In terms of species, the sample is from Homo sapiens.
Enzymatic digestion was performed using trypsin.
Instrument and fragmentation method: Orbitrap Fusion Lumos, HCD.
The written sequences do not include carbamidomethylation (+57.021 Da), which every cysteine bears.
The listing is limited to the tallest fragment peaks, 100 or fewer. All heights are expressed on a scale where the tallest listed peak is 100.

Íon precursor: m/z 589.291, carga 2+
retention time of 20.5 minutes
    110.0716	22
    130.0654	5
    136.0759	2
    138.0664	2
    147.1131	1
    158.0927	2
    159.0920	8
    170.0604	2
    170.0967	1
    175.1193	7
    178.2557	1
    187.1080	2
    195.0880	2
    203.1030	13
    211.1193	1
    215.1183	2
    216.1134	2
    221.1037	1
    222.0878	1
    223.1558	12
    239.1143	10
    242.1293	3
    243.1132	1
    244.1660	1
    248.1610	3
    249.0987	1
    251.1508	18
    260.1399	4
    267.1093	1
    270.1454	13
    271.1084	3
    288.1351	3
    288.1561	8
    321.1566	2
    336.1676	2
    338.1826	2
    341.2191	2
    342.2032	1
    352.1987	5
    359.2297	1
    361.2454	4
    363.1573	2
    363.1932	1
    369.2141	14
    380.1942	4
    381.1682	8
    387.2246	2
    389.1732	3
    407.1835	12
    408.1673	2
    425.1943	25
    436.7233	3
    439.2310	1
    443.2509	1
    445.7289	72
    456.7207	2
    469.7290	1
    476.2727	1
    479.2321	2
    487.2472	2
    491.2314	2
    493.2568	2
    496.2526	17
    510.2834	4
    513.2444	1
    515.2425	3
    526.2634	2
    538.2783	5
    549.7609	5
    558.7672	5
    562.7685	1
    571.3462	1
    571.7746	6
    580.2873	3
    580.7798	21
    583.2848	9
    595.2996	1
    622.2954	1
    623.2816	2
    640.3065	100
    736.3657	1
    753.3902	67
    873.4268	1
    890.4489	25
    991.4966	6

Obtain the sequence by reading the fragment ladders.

From precursor m/z 589.291 and charge 2+, the neutral mass comes to 1176.567 Da.

y series (read from the C-terminus; start 19.018, water plus a proton):
y1 175.1193: +156.1015 = R
y2 338.1826: +163.0633 = Y
y3 439.2310: +101.0484 = T
y4 526.2634: +87.0324 = S
y5 583.2848: +57.0214 = G
y6 640.3065: +57.0217 = G
y7 753.3902: +113.0837 = L/I
y8 890.4489: +137.0587 = H
y9 991.4966: +101.0477 = T
Final y -> MH+: 186.08 = W

b series, read from the N-terminus, starting from a proton (1.007):
b2 288.1351: +287.1278 = a gap that fits M + R, or T + W (order open)
b3 425.1943: +137.0592 = H
b4 538.2783: +113.0840 = L/I
b5 595.2996: +57.0213 = G

The peptide assignment is WTHLGGSTYR, for which the calculated mass is 1176.568 Da. The mass differences alone cannot distinguish L from I.

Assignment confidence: confident
Fragment assignments:
* 175.12 = y1
* 338.18 = y2
* 439.23 = y3
* 526.26 = y4
* 583.28 = y5
* 640.31 = y6
* 753.39 = y7
* 890.45 = y8
* 445.73 = y8^2+
* 991.50 = y9
* 496.25 = y9^2+
* 288.14 = b2
* 425.19 = b3
* 538.28 = b4
* 595.30 = b5
* 158.09 = y1-NH3
* 321.16 = y2-NH3
* 622.30 = y6-H2O
* 623.28 = y6-NH3
* 736.37 = y7-NH3
* 873.43 = y8-NH3
* 436.72 = y8-H2O^2+
* 487.25 = y9-H2O^2+
* 407.18 = b3-H2O
* 260.14 = a2
* 510.28 = a4
* 580.29 = precursor-H2O^2+
* 580.78 = precursor-NH3^2+
* 211.12 = internal TH-CO
* 221.10 = internal TH-H2O
* 223.16 = internal HL-CO
* 239.11 = internal TH
* 251.15 = internal HL
* 352.20 = internal THL
* 110.07 = H immonium
* 136.08 = Y immonium
* 159.09 = W immonium